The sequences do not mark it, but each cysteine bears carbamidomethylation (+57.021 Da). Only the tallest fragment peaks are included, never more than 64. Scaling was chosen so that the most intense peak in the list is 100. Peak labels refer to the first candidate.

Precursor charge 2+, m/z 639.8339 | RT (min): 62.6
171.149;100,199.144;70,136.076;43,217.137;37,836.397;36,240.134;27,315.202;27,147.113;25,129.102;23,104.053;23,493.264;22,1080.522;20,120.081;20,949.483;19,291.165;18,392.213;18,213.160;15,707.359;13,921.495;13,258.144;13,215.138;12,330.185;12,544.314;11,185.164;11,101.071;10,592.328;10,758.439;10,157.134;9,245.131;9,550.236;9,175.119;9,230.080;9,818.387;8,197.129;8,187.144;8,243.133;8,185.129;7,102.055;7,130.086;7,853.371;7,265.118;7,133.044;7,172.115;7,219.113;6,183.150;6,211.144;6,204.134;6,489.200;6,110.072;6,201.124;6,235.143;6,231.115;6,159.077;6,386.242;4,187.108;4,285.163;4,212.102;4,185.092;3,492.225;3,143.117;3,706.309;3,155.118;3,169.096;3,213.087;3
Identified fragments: {"y1": 147.11, "y2": 204.13, "y3": 291.17, "y4": 392.21, "y5": 493.26, "y6": 592.33, "y7": 707.36, "y8": 836.40, "y9": 949.48, "y10": 1080.52, "b2": 199.14, "b3": 330.19, "y1-H2O": 129.10, "y1-NH3": 130.09, "y2-NH3": 187.11, "y8-H2O": 818.39, "a2": 171.15, "int(VT)": 201.12, "int(IE-CO)": 215.14, "int(MI-CO)": 217.14, "int(VM)": 231.12, "int(IE)": 243.13, "int(MI)": 245.13, "int(MIED)": 489.20, "imm(E)": 102.06, "imm(M)": 104.05}
Proposed peptide: VVMIEDVTTSGK (confidence 0.99)
Molecular formula: C54H95N13O20S
Intensity explained: 60%
Bond coverage: 10 of 11
Neutral mass: 1277.653 Da

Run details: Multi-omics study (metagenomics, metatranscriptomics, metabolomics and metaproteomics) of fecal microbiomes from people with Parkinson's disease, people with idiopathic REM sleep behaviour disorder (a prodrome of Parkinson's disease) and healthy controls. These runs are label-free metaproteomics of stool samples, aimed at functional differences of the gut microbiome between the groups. Conditions of this sample: organism: human gut metagenome; material: feces. Protease: trypsin. The instrument used was Q Exactive HF.